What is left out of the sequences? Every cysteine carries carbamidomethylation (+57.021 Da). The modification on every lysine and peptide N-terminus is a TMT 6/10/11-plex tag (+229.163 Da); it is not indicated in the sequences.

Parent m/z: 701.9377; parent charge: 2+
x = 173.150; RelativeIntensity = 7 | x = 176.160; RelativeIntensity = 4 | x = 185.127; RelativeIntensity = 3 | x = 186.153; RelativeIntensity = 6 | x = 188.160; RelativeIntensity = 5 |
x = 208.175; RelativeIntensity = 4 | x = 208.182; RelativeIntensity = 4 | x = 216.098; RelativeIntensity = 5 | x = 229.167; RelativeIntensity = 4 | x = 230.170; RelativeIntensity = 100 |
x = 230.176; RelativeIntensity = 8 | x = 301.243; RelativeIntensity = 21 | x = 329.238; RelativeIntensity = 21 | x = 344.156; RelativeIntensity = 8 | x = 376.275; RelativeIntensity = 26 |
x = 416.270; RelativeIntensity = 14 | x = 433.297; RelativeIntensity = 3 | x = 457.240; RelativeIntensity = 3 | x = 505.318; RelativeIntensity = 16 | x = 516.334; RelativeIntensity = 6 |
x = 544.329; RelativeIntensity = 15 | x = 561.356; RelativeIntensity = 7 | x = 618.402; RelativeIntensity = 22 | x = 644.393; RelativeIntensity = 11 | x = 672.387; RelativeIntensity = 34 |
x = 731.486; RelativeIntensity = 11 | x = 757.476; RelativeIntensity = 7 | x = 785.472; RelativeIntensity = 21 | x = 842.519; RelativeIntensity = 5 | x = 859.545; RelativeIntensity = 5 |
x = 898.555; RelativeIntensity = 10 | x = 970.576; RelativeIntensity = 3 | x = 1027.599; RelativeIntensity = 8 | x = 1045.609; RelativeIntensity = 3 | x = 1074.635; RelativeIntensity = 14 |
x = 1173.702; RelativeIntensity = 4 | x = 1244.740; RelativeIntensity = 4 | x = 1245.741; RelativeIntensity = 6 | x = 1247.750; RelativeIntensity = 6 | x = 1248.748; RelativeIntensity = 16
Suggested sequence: VSQQILEK (high)
PTMs: only the fixed ones
Intensity explained: 80%
Backbone bonds with an ion: 7 of 7
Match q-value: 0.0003
Organism: Homo sapiens
Residues whose order the peaks leave open: none
Interpreted peaks: 216.098 (internal SQ); 230.170 (cleaved tag); 301.243 (a1); 329.238 (b1); 344.156 (internal SQQ); 376.275 (y1); 416.270 (b2); 457.240 (internal SQQI); 505.318 (y2); 516.334 (a3); 544.329 (b3); 618.402 (y3); 644.393 (a4); 672.387 (b4); 731.486 (y4); 757.476 (a5); 785.472 (b5); 842.519 (y5-NH3); 859.545 (y5); 898.555 (b6); 970.576 (y6-NH3); 1027.599 (b7); 1074.635 (y7)

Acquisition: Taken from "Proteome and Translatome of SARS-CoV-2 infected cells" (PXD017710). The analysed material came from Homo sapiens. Experimental condition: run type: fraction series; material: cells; fraction: 5. Proteins were cut into peptides with trypsin. Fragmentation was carried out by HCD, with Q Exactive HF as the instrument.